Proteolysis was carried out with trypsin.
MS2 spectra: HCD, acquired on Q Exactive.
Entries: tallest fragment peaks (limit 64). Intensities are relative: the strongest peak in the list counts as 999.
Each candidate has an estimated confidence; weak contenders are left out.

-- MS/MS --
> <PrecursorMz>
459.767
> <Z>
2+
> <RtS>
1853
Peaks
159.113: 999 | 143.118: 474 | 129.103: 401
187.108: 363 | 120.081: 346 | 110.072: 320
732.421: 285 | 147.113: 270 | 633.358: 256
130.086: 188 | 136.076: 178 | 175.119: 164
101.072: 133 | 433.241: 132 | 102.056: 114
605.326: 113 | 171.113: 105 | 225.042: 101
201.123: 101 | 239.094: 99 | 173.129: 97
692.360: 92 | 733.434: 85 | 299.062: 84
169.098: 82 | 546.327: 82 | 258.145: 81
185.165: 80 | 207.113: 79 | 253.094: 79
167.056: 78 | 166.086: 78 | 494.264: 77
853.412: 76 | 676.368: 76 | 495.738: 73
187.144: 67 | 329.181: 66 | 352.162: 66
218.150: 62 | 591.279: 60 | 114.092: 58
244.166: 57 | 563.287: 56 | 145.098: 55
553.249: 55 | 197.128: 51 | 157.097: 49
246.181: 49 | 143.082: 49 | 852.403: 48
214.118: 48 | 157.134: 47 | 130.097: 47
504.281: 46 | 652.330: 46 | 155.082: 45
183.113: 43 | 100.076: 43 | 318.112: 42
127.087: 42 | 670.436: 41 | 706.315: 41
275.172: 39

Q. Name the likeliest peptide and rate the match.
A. SVVSLSQAK
Confidence in the match: high, 99%
Other contenders: none found

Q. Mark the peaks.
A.
imm. Q	101.072
y1-18	129.103
y1-17	130.086
y1	147.113
a2	159.113
b2-18	169.098
b2	187.108
y2-17	201.123
y2	218.150
y3-17	329.181
y4	433.241
y5	546.327
y6	633.358
y7	732.421

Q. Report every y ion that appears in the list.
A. y1, y2, y4, y5, y6 and y7.

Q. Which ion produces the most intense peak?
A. The ion at m/z 159.113 is a2, corresponding to the first 2 residues (SV), charge 1+, minus CO.